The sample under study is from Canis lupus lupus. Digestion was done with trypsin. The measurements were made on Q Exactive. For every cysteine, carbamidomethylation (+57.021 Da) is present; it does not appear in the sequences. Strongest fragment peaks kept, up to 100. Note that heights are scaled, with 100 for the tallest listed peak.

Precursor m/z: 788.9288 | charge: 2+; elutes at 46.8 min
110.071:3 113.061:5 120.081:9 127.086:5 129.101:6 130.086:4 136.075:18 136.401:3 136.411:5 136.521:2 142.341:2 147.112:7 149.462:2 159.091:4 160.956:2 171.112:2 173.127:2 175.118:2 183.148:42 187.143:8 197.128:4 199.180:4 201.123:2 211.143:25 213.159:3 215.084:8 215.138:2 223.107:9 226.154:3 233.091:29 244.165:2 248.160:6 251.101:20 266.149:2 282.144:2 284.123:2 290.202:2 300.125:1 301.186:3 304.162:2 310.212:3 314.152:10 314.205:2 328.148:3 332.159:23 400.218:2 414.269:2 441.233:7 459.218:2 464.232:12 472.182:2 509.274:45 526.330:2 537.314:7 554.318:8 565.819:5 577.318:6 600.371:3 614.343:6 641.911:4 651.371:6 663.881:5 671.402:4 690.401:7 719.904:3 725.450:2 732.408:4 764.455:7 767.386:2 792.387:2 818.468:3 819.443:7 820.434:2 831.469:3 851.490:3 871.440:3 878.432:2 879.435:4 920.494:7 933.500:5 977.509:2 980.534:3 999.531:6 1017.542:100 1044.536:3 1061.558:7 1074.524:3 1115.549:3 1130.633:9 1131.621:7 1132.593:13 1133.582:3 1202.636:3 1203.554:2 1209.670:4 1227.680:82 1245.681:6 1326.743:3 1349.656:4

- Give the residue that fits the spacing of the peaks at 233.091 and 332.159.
  The gap is 99.068, which matches valine (V), residue mass 99.068.

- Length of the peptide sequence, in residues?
  15 residues in total.

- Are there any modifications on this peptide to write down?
  None.

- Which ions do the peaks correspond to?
  imm(F) 120.081, y1-H2O 129.101, y1-NH3 130.086, y1 147.112, b2-H2O 215.084, y2-H2O 226.154, b2 233.091, y2 244.165, y3 301.186, b3-H2O 314.152, internal TVL 314.205, b3 332.159, y4 414.269, y6 600.371, y12-H2O++ 614.343, y13-H2O++ 663.881, y7 671.402, y8 818.468, y9 933.500, y10-NH3 1044.536, y10 1061.558, y11 1132.593, y12-H2O 1227.680, y12 1245.681, y13-H2O 1326.743

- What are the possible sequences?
  MTVLAQDFAVSLGPK (probable, 90%)
Probably mixed in: YSVPLPTELISETK, charge 2, m/z 788.93; its peaks: y2 248.160, b2 251.101, y4 464.232, y5 577.318, y6 690.401, y7 819.443, y8 920.494, y9 1017.542, y10 1130.633